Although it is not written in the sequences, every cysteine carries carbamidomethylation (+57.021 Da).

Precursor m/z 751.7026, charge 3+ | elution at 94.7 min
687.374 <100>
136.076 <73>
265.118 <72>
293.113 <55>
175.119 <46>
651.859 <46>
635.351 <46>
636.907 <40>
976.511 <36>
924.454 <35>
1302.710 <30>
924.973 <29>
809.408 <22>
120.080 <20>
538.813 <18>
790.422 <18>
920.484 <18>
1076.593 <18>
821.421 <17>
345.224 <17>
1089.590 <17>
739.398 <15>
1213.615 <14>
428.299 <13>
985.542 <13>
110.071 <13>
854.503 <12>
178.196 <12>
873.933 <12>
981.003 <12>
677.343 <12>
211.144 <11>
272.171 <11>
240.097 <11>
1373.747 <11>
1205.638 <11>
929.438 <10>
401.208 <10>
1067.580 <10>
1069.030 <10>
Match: YEITEEDAPEK[Dimethyl]VADEIAFR, 90%
Modified residues: dimethylation on K11
Monoisotopic mass: 2252.0849 Da
Intensity explained: 66%
Bonds covered: 12 of 18
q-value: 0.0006
Neutral mass: 2252.086 Da
Order not shown by the fragments: Y1-E2, E6-D7, A13-D14, E15-F18
Explained peaks:
687.374 <100> "y12²⁺"
136.076 <73> "Imm-Y"
265.118 <72> "a2"
293.113 <55> "b2"
175.119 <46> "y1"
651.859 <46> "y11²⁺"
635.351 <46> "y5"
636.907 <40> "?"
976.511 <36> "?"
924.454 <35> "y16²⁺"
1302.710 <30> "y11"
924.973 <29> "?"
809.408 <22> "y14²⁺"
120.080 <20> "Imm-F"
538.813 <18> "y9²⁺"
790.422 <18> "?"
920.484 <18> "y8"
1076.593 <18> "y9"
821.421 <17> "y7"
345.224 <17> "?"
1089.590 <17> "?"
739.398 <15> "?"
1213.615 <14> "?"
428.299 <13> "?"
985.542 <13> "?"
110.071 <13> "?"
854.503 <12> "?"
178.196 <12> "?"
873.933 <12> "y15²⁺"
981.003 <12> "y17²⁺"
677.343 <12> "?"
211.144 <11> "?"
272.171 <11> "?"
240.097 <11> "?"
1373.747 <11> "y12"
1205.638 <11> "y10"
929.438 <10> "?"
401.208 <10> "?"
1067.580 <10> "?"
1069.030 <10> "?"

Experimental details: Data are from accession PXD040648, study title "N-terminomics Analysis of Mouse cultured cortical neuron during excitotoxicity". Biological source: Mus musculus. The sample: strain: C57BL/6; material: primary cortical neurons (embryonic, 7 days in vitro); medium: neurobasal medium with B27; extract: N-terminal peptide enrichment (TAILS); fraction: fraction 2. Proteolytic enzyme: trypsin. MS/MS on LTQ Orbitrap, fragmentation by HCD.